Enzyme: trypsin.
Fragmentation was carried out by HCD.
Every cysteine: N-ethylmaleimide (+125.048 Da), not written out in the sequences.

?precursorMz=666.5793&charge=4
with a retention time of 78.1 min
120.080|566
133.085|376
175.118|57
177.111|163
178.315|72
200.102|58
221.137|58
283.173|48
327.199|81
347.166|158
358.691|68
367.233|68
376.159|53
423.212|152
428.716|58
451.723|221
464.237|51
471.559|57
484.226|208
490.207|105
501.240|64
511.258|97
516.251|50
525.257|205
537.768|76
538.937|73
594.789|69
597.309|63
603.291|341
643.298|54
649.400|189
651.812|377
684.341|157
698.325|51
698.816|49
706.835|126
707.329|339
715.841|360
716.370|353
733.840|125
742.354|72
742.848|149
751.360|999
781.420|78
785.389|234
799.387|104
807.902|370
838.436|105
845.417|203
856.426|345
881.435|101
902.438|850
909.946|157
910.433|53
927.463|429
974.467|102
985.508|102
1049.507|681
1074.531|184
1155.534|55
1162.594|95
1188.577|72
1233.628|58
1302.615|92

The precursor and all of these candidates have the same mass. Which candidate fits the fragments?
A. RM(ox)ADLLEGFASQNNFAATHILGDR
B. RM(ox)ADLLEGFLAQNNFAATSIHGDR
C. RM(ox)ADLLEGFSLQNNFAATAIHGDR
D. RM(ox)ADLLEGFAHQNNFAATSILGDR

B fits best. b and y ion matches: 17 for A, 36 for B, 19 for C and 17 for D.

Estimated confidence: 99%
Peak annotations:
mz,ion
120.080,imm F
175.118,y1
200.102,int AQ
347.166,y3
358.691,b6²⁺
376.159,int NNF
423.212,b7²⁺
428.716,y8²⁺
451.723,b8²⁺
464.237,y9²⁺
484.226,y4
490.207,b4
501.240,y14³⁺
516.251,b9-H2O²⁺
525.257,b9²⁺
537.768,y10²⁺
538.937,y15³⁺
594.789,y11²⁺
597.309,y5
603.291,b5
643.298,y12-NH3²⁺
651.812,y12²⁺
684.341,y6
706.835,y13-H2O²⁺
707.329,y13-NH3²⁺
715.841,y13²⁺
716.370,b6
742.354,y14-H2O²⁺
742.848,y14-NH3²⁺
751.360,y14²⁺
781.420,b7-CH4SO
785.389,y7
799.387,y15-NH3²⁺
807.902,y15²⁺
838.436,b8-CH4SO
845.417,b7
856.426,y8
881.435,y16²⁺
902.438,b8
909.946,y17²⁺
910.433,y9-NH3
927.463,y9
974.467,y18²⁺
985.508,b9-CH4SO
1049.507,b9
1074.531,y10
1162.594,b10
1188.577,y11
1233.628,b11
1302.615,y12